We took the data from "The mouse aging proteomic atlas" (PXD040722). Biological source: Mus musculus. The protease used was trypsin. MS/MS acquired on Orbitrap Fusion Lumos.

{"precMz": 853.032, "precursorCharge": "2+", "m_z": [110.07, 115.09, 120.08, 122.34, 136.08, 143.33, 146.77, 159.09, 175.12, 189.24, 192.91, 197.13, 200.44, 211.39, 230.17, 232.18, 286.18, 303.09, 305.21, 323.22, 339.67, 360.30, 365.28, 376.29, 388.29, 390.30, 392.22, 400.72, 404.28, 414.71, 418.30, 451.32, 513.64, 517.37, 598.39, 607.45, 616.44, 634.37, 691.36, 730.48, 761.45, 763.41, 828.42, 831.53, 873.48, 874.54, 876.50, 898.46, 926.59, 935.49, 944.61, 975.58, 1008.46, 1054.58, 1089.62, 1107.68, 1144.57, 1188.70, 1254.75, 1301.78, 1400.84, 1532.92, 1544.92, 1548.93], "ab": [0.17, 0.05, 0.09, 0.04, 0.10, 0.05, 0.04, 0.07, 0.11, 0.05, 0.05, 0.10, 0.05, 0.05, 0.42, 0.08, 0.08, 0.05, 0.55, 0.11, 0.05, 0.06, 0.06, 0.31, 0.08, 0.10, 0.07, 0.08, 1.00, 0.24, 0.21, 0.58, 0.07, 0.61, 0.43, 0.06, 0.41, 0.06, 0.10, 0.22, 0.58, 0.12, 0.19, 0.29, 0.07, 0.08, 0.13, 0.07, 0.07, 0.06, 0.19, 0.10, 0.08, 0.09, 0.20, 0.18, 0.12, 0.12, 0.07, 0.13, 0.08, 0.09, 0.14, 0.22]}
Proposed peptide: (tmtpro)-VLVNTIYFK(tmtpro) (confidence 99%)
Elemental formula: C70[13C]14H135N13[15N]4O19
Calculated monoisotopic mass: 1704.0471 Da
Precursor neutral mass: 1704.049 Da
Peptide ends: one end was not made by the enzyme
Peak labels:
120.08 imm. F
136.08 imm. Y
305.21 whole tag
376.29 a1
404.28 b1
451.32 y1
517.37 b2
598.39 y2
616.44 b3
730.48 b4
761.45 y3
831.53 b5
874.54 y4
944.61 b6
975.58 y5
1089.62 y6
1107.68 b7
1188.70 y7
1254.75 b8
1301.78 y8